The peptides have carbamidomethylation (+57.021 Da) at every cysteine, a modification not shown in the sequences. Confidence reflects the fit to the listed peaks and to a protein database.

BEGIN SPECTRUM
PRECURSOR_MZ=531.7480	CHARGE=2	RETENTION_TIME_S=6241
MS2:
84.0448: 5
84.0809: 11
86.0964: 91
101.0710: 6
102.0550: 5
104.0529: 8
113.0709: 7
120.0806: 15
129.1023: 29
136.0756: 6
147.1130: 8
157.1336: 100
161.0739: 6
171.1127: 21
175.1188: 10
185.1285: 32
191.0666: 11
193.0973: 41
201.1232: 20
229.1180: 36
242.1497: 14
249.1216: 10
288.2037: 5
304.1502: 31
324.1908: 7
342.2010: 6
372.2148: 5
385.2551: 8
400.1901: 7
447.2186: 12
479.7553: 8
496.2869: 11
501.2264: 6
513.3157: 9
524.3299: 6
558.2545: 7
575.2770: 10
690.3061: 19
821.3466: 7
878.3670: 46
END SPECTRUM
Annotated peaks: immonium E-H2O at 84.0448 | immonium K-NH3 at 84.0809 | immonium L/I at 86.0964 | immonium Q at 101.0710 | immonium E at 102.0550 | immonium M at 104.0529 | y(1)-H2O at 129.1023 | y(1) at 147.1130 | a(2) at 157.1336 | int. LG at 171.1127 | b(2) at 185.1285 | b(3) at 242.1497 | y(4) at 447.2186 | y(5)-NH3 at 558.2545 | y(5) at 575.2770 | y(6) at 690.3061 | y(7) at 821.3466 | y(8) at 878.3670
Proposed peptide: ALGMDQGNEK
Confidence in the match: 99%
Elemental formula: C42H71N13O17S; Calculated monoisotopic mass: 1061.4812 Da; Bonds covered: 6 of 9; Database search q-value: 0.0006; Species: Helicobacter pylori; Neutral mass: 1061.481 Da; Order not shown by the fragments: A1-L2, G7-E9

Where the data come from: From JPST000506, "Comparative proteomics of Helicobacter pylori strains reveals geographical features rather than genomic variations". Recorded for this sample: organism: Helicobacter pylori. Digestion was done with trypsin.